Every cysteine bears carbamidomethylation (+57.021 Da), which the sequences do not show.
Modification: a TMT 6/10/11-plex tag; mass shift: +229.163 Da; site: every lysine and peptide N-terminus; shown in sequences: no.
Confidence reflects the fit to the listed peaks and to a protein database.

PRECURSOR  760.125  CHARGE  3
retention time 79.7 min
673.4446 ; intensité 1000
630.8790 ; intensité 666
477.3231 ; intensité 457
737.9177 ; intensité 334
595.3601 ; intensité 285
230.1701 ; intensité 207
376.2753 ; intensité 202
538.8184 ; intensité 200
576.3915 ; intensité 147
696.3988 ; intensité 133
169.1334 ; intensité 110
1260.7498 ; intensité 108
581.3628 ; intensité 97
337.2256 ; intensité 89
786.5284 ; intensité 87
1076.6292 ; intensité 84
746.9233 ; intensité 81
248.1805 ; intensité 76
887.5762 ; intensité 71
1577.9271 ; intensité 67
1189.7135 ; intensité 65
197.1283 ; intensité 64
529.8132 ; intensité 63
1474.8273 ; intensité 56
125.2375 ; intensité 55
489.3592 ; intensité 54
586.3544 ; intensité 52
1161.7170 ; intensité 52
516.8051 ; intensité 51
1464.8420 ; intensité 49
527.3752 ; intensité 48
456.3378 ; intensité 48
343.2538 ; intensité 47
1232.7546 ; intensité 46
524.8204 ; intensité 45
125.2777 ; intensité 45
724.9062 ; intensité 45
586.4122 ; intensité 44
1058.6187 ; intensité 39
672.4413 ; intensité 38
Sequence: FRVELTTIAMTLPVTK (prob. 99%)
Modified residues: only the fixed ones | Elemental formula: C99[13C]8H182N22[15N]2O27S | Share of listed intensity explained: 85% | Bonds covered: 9 of 15 | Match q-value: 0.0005
What each peak is: 169.13 -> internal PV-CO, 197.13 -> internal PV, 230.17 -> tag ion, 337.23 -> y4 2+, 376.28 -> y1, 477.32 -> y2, 529.81 -> b7-H2O 2+, 538.82 -> b7 2+, 576.39 -> y3, 586.35 -> b8-H2O 2+, 595.36 -> b8 2+, 630.88 -> b9 2+, 673.44 -> y4, 696.40 -> b10 2+, 737.92 -> b11-H2O 2+, 746.92 -> b11 2+, 786.53 -> y5, 887.58 -> y6, 1058.62 -> b7-H2O, 1076.63 -> b7, 1161.72 -> a8, 1189.71 -> b8, 1232.75 -> a9, 1260.75 -> b9, 1474.83 -> b11-H2O

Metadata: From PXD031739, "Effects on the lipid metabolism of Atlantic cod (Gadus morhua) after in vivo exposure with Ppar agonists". Sampled organism(s): Gadus morhua. Juvenile male Atlantic cod were injected with the Ppar agonists WY-14,643 or GW501516 at low and high dose, or with solvent control. Liver proteomics with TMT 10-plex labelling was used to study effects on lipid metabolism. Protease for the digest: trypsin. Instrument and fragmentation method: Q Exactive, HCD.